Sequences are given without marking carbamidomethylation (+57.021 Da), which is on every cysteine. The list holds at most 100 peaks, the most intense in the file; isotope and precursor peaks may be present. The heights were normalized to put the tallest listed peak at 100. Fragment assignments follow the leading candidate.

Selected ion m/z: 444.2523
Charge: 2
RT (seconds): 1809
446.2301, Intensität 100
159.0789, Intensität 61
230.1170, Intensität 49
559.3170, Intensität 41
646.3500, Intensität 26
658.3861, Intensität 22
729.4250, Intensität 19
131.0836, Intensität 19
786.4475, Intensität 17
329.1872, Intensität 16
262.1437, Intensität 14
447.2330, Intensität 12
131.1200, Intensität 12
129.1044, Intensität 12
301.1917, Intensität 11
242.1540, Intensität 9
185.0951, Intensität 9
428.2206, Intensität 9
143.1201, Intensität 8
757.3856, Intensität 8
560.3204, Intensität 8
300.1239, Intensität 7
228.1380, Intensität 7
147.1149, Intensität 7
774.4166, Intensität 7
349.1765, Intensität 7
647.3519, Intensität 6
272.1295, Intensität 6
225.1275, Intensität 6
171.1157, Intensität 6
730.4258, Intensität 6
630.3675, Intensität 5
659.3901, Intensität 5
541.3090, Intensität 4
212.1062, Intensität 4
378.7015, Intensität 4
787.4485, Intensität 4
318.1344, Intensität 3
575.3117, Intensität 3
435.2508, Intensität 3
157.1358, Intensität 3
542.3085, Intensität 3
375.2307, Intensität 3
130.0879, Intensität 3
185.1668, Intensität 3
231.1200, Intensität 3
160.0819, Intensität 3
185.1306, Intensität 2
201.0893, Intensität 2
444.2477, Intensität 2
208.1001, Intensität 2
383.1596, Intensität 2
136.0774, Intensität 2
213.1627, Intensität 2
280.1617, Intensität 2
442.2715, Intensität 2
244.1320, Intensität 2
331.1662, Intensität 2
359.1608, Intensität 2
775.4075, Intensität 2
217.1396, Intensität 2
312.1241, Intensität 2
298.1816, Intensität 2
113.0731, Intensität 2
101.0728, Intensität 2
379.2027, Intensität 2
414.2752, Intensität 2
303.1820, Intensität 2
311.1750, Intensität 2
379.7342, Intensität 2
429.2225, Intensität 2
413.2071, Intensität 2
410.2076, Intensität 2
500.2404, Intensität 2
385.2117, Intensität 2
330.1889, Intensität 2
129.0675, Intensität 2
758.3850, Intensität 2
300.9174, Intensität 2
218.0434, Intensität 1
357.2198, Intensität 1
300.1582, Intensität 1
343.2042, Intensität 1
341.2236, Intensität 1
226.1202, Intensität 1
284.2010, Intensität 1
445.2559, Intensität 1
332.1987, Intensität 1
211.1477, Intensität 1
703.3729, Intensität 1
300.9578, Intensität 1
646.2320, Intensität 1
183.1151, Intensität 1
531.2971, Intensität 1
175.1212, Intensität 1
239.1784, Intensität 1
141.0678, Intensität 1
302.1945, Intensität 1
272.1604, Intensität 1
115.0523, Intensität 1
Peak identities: 147.11 [y(1)+ +K] | 262.14 [y(2)+ +D] | 349.18 [y(3)+ +S] | 446.23 [y(4)+ +P] | 559.32 [y(5)+ +I] | 280.16 [y(5)++] | 658.39 [y(6)+ +V] | 729.43 [y(7)+ +A] | 786.45 [y(8)+ +G] | 159.08 [b(2)+ +TG] | 230.12 [b(3)+ +A] | 329.19 [b(4)+ +V] | 442.27 [b(5)+ +I] | 129.10 [y(1)-H2O+] | 130.09 [y(1)-NH3+] | 244.13 [y(2)-H2O+] | 331.17 [y(3)-H2O+] | 428.22 [y(4)-H2O+] | 541.31 [y(5)-H2O+] | 385.21 [y(8)-NH3++] | 141.07 [b(2)-H2O+] | 212.11 [b(3)-H2O+] | 311.18 [b(4)-H2O+] | 131.08 [a(2)+] | 301.19 [a(4)+] | 414.28 [a(5)+] | 435.25 [precursor-H2O++] | 101.07 [int(GA-CO)] | 129.07 [int(GA)] | 143.12 [int(AV-CO)] | 171.12 [int(AV)] | 185.10 [int(PS)] | 185.17 [int(VI-CO)] | 211.15 [int(IP)] | 213.16 [int(VI)] | 228.14 [int(GAV)] | 284.20 [int(AVI)] | 298.18 [int(IPS)] | 300.12 [int(PSD)] | 341.22 [int(GAVI)] | 413.21 [int(IPSD)] | 160.08 [b(2)+ isotope] | 231.12 [b(3)+ isotope] | 302.19 [a(4)+ isotope] | 330.19 [b(4)+ isotope] | 429.22 [y(4)-H2O+ isotope] | 447.23 [y(4)+ isotope] | 542.31 [y(5)-H2O+ isotope] | 560.32 [y(5)+ isotope] | 659.39 [y(6)+ isotope] | 730.43 [y(7)+ isotope] | 787.45 [y(8)+ isotope]
Putative IDs:
  TGAVIPSDK | 0.99
Mods: none
Elemental formula: C38H66N10O14
Error: +15.8 ppm
Share of listed intensity explained: 77%
Cleavages seen: 8 of 8
Source protein: Lipoteichoic acid synthase (ltaSB, A0A1D2LX46)
Organism: Brochothrix thermosphacta
Order not shown by the fragments: none

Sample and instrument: Experimental condition: material: bacterial cells; medium: meat simulation medium; time: exponential growth phase. The digest was prepared with trypsin. The mass spectrometer used was Q Exactive HF-X, with HCD as the fragmentation method.